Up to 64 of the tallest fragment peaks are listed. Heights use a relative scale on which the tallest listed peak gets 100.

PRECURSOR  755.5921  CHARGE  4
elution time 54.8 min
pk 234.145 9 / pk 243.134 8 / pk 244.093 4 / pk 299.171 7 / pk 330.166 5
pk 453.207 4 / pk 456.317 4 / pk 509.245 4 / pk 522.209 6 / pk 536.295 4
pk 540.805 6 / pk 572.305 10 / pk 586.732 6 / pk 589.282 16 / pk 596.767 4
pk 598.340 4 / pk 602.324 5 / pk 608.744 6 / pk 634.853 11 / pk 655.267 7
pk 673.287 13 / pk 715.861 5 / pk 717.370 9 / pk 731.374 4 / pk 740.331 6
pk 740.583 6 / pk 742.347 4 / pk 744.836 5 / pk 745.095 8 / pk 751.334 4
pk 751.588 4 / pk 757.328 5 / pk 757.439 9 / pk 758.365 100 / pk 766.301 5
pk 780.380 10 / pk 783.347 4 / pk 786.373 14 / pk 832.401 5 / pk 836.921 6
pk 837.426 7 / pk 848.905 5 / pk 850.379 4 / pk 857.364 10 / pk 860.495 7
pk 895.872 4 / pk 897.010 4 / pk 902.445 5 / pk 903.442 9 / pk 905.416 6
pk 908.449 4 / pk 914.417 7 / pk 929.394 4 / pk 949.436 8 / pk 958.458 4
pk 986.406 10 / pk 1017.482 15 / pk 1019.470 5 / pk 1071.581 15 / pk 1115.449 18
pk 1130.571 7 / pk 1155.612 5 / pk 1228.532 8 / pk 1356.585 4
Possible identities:
- TREGNDLYNEMIESNVINADKPEESK + an aluminium ion in place of three protons (+23.958 Da) (site open) 90%
Species: Synechocystis sp.
Fragment ions:
234.145 → y2
589.282 → y5
717.370 → y6
832.401 → y7
903.442 → y8
1017.482 → y9
509.245 → y9++
1130.571 → y10
715.861 → y13++
848.905 → y15++
914.417 → y16++
673.287 → b6
786.373 → b7
949.436 → b8
596.767 → b10++
895.872 → b15++
929.394 → b24+++
783.347 → y14-H2O++
905.416 → y16-H2O++
655.267 → b6-H2O
751.334 → parent-NH3++++
299.171 → int. INA
751.588 → parent-NH3++++ isotope

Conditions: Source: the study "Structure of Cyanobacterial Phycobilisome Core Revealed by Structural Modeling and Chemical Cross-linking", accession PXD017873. Derived from Synechocystis sp. PCC 6803 substr. GT-S. Peptides were generated by digestion with trypsin. Acquired on Q Exactive HF.